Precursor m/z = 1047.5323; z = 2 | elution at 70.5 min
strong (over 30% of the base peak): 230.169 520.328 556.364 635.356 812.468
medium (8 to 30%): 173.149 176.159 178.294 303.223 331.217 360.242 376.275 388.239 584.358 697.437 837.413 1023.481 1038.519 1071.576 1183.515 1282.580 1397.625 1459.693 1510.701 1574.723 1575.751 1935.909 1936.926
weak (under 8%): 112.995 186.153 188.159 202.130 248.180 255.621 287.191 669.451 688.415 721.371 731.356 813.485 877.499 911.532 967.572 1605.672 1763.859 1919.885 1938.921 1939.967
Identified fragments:
intact tag 230.169
a1 303.223
b1 331.217
a2 360.242
y1 376.275
b2 388.239
y3 520.328
a4 556.364
b4 584.358
y4 635.356
a5 669.451
b5 697.437
b6 812.468
y6 837.413
b7 911.532
y7 1023.481
prec-H2O++ 1038.519
b8 1071.576
y8 1183.515
y9 1282.580
y10 1397.625
b11 1459.693
y11 1510.701
b12 1574.723
y14 1763.859
Best candidate: [TMT6plex]-TGPVLDVC[Carbamidomethyl]WSDDGSK[TMT6plex]
Posterior probability: 0.99
Mods: a TMT 6/10/11-plex tag on the N-terminus, carbamidomethylation on C8 and a TMT 6/10/11-plex tag on K15 | Molecular formula: C85[13C]8H146N20[15N]2O30S | Theoretical neutral mass: 2093.0505 Da | Precursor error: -0.2 ppm | Explained intensity: 78% | Neutral mass: 2093.050 Da | Specificity: one end was not made by the enzyme

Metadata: The study's record names Homo sapiens and Mus musculus. The sample: method: TMT isobaric labelling, high pH reversed-phase fractionation, nanoLC-MS/MS DDA; fraction: fraction 11. The digest was prepared with trypsin. The peptide ions were fragmented by HCD.